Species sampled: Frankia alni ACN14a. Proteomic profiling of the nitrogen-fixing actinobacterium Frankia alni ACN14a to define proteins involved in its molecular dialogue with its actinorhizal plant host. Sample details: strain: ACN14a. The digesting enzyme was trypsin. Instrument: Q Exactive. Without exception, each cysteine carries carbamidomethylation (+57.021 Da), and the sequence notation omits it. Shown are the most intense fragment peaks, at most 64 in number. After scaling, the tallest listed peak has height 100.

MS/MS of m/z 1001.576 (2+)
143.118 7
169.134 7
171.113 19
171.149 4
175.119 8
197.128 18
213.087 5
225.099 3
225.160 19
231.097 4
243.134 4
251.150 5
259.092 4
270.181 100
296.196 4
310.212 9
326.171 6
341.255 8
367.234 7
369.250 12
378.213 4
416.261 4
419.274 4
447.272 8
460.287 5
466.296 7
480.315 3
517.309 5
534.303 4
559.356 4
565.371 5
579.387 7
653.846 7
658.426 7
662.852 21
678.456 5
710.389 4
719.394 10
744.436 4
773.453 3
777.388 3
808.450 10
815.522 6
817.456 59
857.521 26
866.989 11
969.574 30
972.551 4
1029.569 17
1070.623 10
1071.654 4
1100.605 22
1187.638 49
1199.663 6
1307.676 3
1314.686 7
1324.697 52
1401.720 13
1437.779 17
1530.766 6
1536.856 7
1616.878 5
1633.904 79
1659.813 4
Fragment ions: 175.119 (y1 +R); 416.261 (y4 +GLA); 517.309 (y5 +T); 744.436 (y7 +NL); 857.521 (y8 +L); 972.551 (y9 +D); 1029.569 (y10 +G); 1100.605 (y11 +A); 1187.638 (y12 +S); 1324.697 (y13 +H); 662.852 (y13 2+); 1437.779 (y14 +I); 719.394 (y14 2+); 1536.856 (y15 +V); 1633.904 (y16 +P); 817.456 (y16 2+); 866.989 (y17 2+ +V); 171.113 (b2 +GL); 270.181 (b3 +V); 369.250 (b4 +V); 565.371 (b6 +PV); 678.456 (b7 +I); 1307.676 (y13-NH3); 653.846 (y13-H2O 2+); 710.389 (y14-H2O 2+); 1616.878 (y16-NH3); 808.450 (y16-H2O 2+); 143.118 (a2); 341.255 (a4); 169.134 (int. VP-CO); 197.128 (int. VP); 225.099 (int. HS); 251.150 (int. IH); 296.196 (int. VVP); 310.212 (int. PVI); 447.272 (int. PVIH); 534.303 (int. PVIHS)
Peptide: GLVVPVIHSAGDLNLTGLAR (prob. 99%)
Mods: none